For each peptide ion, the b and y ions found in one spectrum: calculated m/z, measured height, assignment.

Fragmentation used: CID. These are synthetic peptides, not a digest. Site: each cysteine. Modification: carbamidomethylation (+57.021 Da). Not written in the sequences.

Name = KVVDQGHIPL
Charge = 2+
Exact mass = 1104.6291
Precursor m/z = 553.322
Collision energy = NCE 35
x:229.15 | RelativeIntensity:63 | ann:y2+
x:327.24 | RelativeIntensity:1 | ann:b3+
x:342.24 | RelativeIntensity:4 | ann:y3+
x:382.71 | RelativeIntensity:3 | ann:b7++
x:439.25 | RelativeIntensity:7 | ann:b8++
x:439.74 | RelativeIntensity:3 | ann:y8++
x:442.27 | RelativeIntensity:12 | ann:b4+
x:479.30 | RelativeIntensity:9 | ann:y4+
x:487.77 | RelativeIntensity:31 | ann:b9++
x:536.32 | RelativeIntensity:16 | ann:y5+
x:570.32 | RelativeIntensity:2 | ann:b5+
x:664.38 | RelativeIntensity:7 | ann:y6+
x:764.40 | RelativeIntensity:7 | ann:b7+
x:779.40 | RelativeIntensity:2 | ann:y7+
x:877.49 | RelativeIntensity:100 | ann:b8+
x:878.47 | RelativeIntensity:34 | ann:y8+
x:974.54 | RelativeIntensity:2 | ann:b9+
x:977.54 | RelativeIntensity:3 | ann:y9+
//

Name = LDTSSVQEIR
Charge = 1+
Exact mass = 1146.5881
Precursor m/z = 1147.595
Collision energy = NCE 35
x:731.36 | RelativeIntensity:1 | ann:b7+
x:818.44 | RelativeIntensity:2 | ann:y7+
x:860.40 | RelativeIntensity:1 | ann:b8+
x:919.48 | RelativeIntensity:100 | ann:y8+
//

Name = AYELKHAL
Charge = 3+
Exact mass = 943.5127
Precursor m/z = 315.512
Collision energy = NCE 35
x:132.10 | RelativeIntensity:3 | ann:y1+
x:203.14 | RelativeIntensity:3 | ann:y2+
x:235.11 | RelativeIntensity:13 | ann:b2+
x:291.19 | RelativeIntensity:17 | ann:y5++
x:355.71 | RelativeIntensity:42 | ann:y6++
x:364.15 | RelativeIntensity:2 | ann:b3+
x:371.70 | RelativeIntensity:5 | ann:b6++
x:407.22 | RelativeIntensity:4 | ann:b7++
x:437.25 | RelativeIntensity:100 | ann:y7++
x:468.29 | RelativeIntensity:1 | ann:y4+
x:581.38 | RelativeIntensity:2 | ann:y5+
//